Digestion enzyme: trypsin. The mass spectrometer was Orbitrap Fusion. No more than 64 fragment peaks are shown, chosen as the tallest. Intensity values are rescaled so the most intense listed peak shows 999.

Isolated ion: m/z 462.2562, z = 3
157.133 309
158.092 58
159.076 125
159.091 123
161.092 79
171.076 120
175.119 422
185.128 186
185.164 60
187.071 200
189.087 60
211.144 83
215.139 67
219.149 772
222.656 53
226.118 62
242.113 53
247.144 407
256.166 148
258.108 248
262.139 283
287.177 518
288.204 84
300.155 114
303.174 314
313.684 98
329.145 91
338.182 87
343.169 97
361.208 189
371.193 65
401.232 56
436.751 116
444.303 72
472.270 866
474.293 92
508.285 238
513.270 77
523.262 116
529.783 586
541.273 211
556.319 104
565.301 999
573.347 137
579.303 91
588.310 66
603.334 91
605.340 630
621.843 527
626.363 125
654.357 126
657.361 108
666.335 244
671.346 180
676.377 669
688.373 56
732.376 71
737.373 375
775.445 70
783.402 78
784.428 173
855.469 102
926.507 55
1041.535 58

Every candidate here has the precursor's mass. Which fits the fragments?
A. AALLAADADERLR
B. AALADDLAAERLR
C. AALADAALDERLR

AALADAALDERLR, candidate C. Matched b and y ions by option: 12 for A, 12 for B and 16 for C.

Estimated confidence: 0.99
Ions assigned: 175.119 -> y1, 288.204 -> y2, 444.303 -> y3, 222.656 -> y3^2, 573.347 -> y4, 287.177 -> y4^2, 688.373 -> y5, 401.232 -> y6^2, 436.751 -> y7^2, 472.270 -> y8^2, 529.783 -> y9^2, 565.301 -> y10^2, 621.843 -> y11^2, 657.361 -> y12^2, 256.166 -> b3, 513.270 -> b6, 158.092 -> y1-NH3, 556.319 -> y4-NH3, 671.346 -> y5-NH3, 784.428 -> y6-NH3, 855.469 -> y7-NH3, 926.507 -> y8-NH3, 1041.535 -> y9-NH3, 157.133 -> internal AL-CO, 185.128 -> internal AL, 258.108 -> internal ADA, 300.155 -> internal LAD, 329.145 -> internal ADAA, 371.193 -> internal ALAD
Likely co-fragmented peptide: GERPTLEEIVDK, 3+, precursor 462.58. Ions: 187.071 -> b2, 262.139 -> y2, 361.208 -> y3, 474.293 -> y4, 541.273 -> b5, 603.334 -> y5, 654.357 -> b6, 732.376 -> y6, 783.402 -> b7